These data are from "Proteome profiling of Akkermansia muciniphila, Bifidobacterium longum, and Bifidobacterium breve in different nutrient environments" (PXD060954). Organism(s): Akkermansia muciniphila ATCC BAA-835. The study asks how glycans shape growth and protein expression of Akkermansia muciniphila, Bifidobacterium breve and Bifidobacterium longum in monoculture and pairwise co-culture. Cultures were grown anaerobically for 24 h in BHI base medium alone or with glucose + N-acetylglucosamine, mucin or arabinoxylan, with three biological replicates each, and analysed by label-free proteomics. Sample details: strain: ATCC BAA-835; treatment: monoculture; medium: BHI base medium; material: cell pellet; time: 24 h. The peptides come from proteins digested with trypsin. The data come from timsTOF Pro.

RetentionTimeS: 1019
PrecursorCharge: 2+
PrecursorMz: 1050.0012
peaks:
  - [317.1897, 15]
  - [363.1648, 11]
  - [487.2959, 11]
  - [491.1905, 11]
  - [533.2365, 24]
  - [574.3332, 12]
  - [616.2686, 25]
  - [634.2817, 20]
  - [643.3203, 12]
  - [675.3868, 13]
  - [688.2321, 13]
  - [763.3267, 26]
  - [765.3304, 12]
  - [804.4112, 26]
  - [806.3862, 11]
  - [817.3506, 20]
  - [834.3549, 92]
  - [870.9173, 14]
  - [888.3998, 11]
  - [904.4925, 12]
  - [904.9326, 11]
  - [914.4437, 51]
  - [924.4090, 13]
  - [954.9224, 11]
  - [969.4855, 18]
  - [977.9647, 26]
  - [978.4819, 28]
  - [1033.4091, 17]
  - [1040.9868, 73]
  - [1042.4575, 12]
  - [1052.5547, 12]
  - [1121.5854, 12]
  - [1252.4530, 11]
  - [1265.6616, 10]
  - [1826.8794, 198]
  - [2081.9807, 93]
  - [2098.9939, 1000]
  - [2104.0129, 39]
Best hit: SGQPYTEAGSAFVETSAVAAR (confident)
Calculated mass: 2097.9967 Da; Explained intensity: 80%; Bond coverage: 12 of 20; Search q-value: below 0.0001; Source protein: Uncharacterized protein (Amuc_1415, B2UKW5); Protein positions: 40-60; Organism: Akkermansia muciniphila; Neutral mass: 2097.988 Da; Stretches of unproven order: S1-G2, P4-Y5, G9-S10, A11-V13, A17-V18, A19-R21
Peaks accounted for:
- y3+, 317.1897
- y5+, 487.2959
- y6+, 574.3332
- y7+, 675.3868
- y8+, 804.4112
- y11+, 1121.5854
- y13+, 1265.6616
- y18+, 1826.8794
- y19++, 977.9647
- b5+, 533.2365
- b6+, 634.2817
- b7+, 763.3267
- b8+, 834.3549
- y18-H2O++, 904.9326
- b6-H2O+, 616.2686
- b8-NH3+, 817.3506
- p-H2O++, 1040.9868
- p+, 2098.9939
- int. GSAF, 363.1648